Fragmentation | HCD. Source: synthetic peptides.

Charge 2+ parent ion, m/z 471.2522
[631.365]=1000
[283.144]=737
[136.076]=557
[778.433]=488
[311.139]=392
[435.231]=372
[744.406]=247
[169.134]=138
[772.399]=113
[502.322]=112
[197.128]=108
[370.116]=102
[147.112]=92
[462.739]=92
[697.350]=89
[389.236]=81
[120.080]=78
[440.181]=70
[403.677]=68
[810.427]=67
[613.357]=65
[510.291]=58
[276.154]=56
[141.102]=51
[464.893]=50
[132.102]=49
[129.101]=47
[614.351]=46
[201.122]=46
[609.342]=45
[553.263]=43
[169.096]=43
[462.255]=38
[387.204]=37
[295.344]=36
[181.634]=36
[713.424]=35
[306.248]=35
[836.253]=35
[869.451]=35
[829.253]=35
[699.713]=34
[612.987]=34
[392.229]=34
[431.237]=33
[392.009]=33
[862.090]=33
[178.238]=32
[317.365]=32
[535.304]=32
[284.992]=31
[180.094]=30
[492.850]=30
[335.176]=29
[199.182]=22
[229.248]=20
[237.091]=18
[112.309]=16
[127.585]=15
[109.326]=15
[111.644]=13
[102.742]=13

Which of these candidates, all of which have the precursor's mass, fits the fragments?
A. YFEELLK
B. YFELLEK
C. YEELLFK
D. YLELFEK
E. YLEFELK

(B)

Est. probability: 99%
Annotated peaks: 120.08 is immonium F, 129.10 is y1-H2O, 136.08 is immonium Y, 147.11 is y1, 276.15 is y2, 283.14 is a2, 311.14 is b2, 389.24 is y3, 440.18 is b3, 462.74 is p-NH3++, 502.32 is y4, 553.26 is b4, 613.36 is y5-H2O, 631.37 is y5, 778.43 is y6